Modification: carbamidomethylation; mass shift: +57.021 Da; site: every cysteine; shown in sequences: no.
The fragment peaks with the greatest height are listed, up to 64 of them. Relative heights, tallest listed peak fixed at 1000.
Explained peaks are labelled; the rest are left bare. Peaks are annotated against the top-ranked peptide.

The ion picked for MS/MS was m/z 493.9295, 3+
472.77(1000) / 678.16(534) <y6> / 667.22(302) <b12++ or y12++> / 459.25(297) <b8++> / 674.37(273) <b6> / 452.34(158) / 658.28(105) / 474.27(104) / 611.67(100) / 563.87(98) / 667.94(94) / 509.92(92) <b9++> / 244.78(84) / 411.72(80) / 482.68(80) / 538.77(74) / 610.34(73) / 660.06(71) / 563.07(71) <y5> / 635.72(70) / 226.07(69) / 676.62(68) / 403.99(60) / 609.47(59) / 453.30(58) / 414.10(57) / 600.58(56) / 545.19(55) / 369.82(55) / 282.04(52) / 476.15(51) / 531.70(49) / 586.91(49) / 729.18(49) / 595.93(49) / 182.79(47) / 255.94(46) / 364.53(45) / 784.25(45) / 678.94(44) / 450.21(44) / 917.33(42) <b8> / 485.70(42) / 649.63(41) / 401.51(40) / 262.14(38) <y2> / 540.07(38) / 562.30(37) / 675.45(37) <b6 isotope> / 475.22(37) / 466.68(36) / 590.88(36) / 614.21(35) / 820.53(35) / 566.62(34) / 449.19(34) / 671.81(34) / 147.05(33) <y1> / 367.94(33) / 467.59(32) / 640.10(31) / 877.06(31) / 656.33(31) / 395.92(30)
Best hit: M(+15.99)DKVIAKDTTVDK, 99%
PTMs: oxidation on M1
Elemental formula: C62H110N16O23S
Calculated mass: 1478.7650 Da
Mass error: +1.1 ppm
Cleavages seen: 6 of 12
Protein match: RNA-binding protein KhpB (khpB, A0A2T5IIM1)
Protein positions: 1-13

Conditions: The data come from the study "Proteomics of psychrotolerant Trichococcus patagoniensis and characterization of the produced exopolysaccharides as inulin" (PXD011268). The sample under study is from Trichococcus patagoniensis. The study examines cold adaptation in the psychrotolerant bacterium Trichococcus patagoniensis, which grows best at 30 °C but can grow below 0 °C and produces exopolysaccharide in the cold. Proteomes of cells grown at 0 °C and 30 °C were compared in quadruplicate cultures. Each sample was split into 4 gel slices, and the exopolysaccharide was characterised. The sample: strain: DSM 18806T; material: cells; treatment: growth at 30 °C; extract: French press lysate, in-gel tryptic digest; fraction: gel slice b. Digestion of the proteins employed trypsin. Which instrument and fragmentation? LTQ Orbitrap and CID. Fragment m/z values are accurate only to about 0.5.